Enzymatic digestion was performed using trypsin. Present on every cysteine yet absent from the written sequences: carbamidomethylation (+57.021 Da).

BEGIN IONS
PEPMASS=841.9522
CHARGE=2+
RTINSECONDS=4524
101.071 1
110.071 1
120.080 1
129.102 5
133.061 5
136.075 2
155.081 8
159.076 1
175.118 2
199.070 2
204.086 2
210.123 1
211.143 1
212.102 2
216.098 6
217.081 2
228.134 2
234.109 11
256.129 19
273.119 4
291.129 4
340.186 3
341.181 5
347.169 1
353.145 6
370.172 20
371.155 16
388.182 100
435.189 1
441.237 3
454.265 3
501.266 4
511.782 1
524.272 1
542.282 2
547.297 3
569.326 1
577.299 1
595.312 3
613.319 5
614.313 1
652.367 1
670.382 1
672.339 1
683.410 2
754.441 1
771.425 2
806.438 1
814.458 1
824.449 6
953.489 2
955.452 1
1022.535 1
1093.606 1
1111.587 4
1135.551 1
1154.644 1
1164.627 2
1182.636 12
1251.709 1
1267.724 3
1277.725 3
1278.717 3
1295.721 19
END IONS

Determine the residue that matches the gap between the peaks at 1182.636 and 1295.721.
It works out to 113.085, which fits leucine or isoleucine (L/I) (residue mass 113.084).

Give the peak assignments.
y1 (133.061), y2 (234.109), y3 (291.129), y4 (388.182), y5 (501.266), b5 (569.326), b6 (670.382), b7 (771.425), b12 (1182.636), b13 (1295.721), y2-H2O (216.098), y2-NH3 (217.081), y3-H2O (273.119), y4-H2O (370.172), y4-NH3 (371.155), b6-H2O (652.367), b8-H2O (824.449), b10-H2O^2 (511.782), b11-H2O^2 (547.297), b12-H2O (1164.627), a12 (1154.644), a13 (1267.724), internal PG (155.081), internal GT (159.076), internal PI (211.143), internal PGT (256.129), internal PIE (340.186), internal APTA (341.181), internal TPIE (441.237), internal PTAAI (454.265), internal PIETT (542.282), internal PIETTA (613.319)

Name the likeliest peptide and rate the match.
KTPIETTAPTAAIPGTN (prob. 0.99)

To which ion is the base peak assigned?
The ion y4 accounts for m/z 388.182: the last 4 residues (PGTN), charge 1+.